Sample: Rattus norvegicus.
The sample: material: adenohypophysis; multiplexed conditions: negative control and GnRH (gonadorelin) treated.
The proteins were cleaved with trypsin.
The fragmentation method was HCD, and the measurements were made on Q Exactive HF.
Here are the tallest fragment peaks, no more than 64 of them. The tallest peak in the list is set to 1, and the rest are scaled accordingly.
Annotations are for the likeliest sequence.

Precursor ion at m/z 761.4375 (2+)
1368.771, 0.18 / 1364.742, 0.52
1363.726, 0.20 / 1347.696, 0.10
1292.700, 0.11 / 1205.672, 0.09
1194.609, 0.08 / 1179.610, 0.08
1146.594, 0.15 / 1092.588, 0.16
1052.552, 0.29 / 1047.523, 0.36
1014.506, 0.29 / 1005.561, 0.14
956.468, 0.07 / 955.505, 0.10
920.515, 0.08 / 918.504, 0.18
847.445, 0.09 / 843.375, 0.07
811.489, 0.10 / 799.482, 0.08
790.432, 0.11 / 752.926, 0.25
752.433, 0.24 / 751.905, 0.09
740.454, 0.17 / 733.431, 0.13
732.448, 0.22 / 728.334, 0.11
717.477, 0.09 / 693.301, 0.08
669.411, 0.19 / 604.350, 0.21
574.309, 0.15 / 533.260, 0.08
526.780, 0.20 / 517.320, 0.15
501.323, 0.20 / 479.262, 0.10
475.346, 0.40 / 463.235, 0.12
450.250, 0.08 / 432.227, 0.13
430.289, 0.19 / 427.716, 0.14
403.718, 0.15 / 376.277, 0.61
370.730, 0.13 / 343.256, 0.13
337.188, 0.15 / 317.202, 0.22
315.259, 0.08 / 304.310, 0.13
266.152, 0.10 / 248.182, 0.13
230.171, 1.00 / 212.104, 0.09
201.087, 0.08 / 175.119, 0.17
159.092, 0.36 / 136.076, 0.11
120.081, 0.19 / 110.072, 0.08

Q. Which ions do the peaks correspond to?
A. [(376.277, "y1 +K[TMT6plex]"), (475.346, "y2 +V"), (732.448, "y5 +GAE"), (1005.561, "y7 +SW"), (1092.588, "y8 +S"), (1205.672, "y9 +L"), (317.202, "b1 +[TMT6plex]-S"), (430.289, "b2 +L"), (517.320, "b3 +S"), (604.350, "b4 +S"), (790.432, "b5 +W"), (847.445, "b6 +G"), (918.504, "b7 +A"), (1047.523, "b8 +E"), (1146.594, "b9 +V"), (752.433, "parent-H2O 2+"), (752.926, "parent-NH3 2+"), (159.092, "imm. W"), (230.171, "whole tag")]

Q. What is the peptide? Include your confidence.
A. [TMT6plex]-SLSSWGAEVK[TMT6plex]
Match confidence: almost certain

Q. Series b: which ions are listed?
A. b1, b2, b3, b4, b5, b6, b7, b8 and b9.

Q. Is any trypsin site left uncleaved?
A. Zero.